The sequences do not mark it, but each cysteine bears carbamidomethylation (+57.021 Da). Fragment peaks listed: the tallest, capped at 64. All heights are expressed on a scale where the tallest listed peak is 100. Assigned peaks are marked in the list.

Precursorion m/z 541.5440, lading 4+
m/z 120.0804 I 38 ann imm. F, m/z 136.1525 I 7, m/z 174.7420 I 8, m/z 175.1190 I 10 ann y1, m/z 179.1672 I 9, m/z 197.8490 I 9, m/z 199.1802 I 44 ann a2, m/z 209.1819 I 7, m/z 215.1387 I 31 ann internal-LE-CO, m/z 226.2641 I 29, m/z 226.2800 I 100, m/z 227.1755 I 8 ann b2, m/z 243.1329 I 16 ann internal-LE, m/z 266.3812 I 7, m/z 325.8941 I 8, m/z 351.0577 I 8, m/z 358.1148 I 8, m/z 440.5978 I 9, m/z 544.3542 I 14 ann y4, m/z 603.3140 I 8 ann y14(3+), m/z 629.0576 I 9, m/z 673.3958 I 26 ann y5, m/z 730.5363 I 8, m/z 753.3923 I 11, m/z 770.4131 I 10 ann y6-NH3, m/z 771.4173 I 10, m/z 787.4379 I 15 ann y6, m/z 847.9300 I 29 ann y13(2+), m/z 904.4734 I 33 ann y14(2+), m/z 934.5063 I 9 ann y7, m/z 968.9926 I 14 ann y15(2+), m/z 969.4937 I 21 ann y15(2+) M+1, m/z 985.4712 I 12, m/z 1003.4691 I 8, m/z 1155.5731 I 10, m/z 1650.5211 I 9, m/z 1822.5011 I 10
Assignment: ILELW[+3.9949]DRLDAFNEQLKR (85%)
Modified residues: oxidation to kynurenine on W5; Formula: C97H155N27O29; Mass error: -0.7 ppm; Bonds covered: 8 of 16; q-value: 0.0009; Precursor neutral mass: 2162.147 Da; Order taken from the database: W5-A10, Q14-K16

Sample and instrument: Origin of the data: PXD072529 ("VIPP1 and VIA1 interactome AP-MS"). Organisms in this study: Synechocystis sp. PCC 6803 and Chlamydomonas reinhardtii. The sample: extract: co-immunoprecipitation eluate, in-gel trypsin digest. The peptides result from digestion with trypsin. Fragmentation was done with HCD.